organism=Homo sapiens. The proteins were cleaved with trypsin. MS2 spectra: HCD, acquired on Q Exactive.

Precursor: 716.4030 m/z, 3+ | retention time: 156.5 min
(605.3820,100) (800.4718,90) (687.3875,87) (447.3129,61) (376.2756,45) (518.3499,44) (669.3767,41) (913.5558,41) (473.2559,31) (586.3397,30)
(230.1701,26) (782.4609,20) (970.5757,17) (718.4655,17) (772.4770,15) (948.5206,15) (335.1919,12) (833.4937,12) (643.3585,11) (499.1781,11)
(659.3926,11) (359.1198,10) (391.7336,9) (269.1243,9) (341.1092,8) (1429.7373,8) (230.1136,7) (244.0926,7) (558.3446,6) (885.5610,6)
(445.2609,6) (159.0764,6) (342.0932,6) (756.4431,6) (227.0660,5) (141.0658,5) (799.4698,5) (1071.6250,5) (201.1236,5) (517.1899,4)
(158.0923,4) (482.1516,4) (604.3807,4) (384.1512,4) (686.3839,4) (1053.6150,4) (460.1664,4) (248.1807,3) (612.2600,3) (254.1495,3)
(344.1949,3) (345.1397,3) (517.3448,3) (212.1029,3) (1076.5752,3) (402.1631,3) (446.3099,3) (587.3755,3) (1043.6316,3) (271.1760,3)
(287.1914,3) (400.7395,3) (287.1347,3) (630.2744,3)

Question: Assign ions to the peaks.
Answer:
y1: 376.2756
y2: 447.3129
y3: 518.3499
y4: 605.3820
y5: 718.4655
y6: 833.4937
y7: 948.5206
y8: 1076.5752
b1: 287.1914
b3: 473.2559
b4: 586.3397
b5: 687.3875
b6: 800.4718
b7: 913.5558
b8: 970.5757
b9: 1071.6250
b12: 1429.7373
y4-H2O: 587.3755
b5-H2O: 669.3767
b6-H2O: 782.4609
b9-H2O: 1053.6150
a3: 445.2609
a4: 558.3446
a5: 659.3926
a6: 772.4770
a7: 885.5610
a9: 1043.6316
int GT-H2O: 141.0658
int GT: 159.0764
int IS: 201.1236
int TQ-H2O: 212.1029
int TQ: 230.1136
int QD: 244.0926
int GTQ-H2O: 269.1243
int GTQ: 287.1347
int TQD: 345.1397
int QDD: 359.1198
int GTQD: 402.1631
int TQDD: 460.1664
whole tag: 230.1701

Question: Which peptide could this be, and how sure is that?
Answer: (tmt)-GGELTLLGTQDDISAAK(tmt) [0.99]